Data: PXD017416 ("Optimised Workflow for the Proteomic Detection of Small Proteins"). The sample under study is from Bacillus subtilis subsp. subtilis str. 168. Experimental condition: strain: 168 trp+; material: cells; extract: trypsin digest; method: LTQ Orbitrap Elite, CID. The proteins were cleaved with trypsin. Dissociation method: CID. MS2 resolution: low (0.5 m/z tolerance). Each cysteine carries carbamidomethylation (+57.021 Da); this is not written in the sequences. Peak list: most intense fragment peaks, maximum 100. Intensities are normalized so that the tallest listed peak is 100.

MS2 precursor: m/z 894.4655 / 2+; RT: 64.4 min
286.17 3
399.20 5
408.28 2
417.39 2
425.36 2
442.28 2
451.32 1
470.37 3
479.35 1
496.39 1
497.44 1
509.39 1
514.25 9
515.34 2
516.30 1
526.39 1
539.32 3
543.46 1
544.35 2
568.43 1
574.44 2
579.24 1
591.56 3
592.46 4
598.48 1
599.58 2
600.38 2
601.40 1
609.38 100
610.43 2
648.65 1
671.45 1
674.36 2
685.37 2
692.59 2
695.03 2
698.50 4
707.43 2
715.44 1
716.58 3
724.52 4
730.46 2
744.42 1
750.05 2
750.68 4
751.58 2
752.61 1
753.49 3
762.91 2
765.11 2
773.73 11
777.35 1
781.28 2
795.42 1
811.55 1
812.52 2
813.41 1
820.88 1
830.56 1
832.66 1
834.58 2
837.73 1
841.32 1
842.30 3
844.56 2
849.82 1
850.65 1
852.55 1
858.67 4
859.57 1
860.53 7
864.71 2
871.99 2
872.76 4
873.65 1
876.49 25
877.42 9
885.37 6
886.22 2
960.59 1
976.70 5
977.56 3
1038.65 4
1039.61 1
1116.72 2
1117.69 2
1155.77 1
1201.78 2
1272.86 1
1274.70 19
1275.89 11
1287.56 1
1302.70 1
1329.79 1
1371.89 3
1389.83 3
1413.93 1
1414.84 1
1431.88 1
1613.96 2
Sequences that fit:
1. IERDPSNPEYIVTVR, 0.99
Modified residues: none
Chemical formula: C78H126N22O26
Monoisotopic mass: 1786.9214 Da
Mass error: -2.7 ppm
Intensity explained: 25%
Backbone bonds with an ion: 8 of 14
Protein: Transcriptional regulatory protein YvrH (yvrH, P94504)
Taxon: Bacillus subtilis
Neutral mass: 1786.916 Da
Peaks accounted for:
1274.70 → y11
773.73 → y13^2
1275.89 → y11 isotope
514.25 → b4
976.70 → y8
399.20 → b3
750.68 → y6
1038.65 → b9
698.50 → b6
1371.89 → y12-18
977.56 → y8 isotope
1389.83 → y12
812.52 → b7
1201.78 → b10
1613.96 → b14
515.34 → b4 isotope
751.58 → y6 isotope
1039.61 → b9 isotope
813.41 → b7 isotope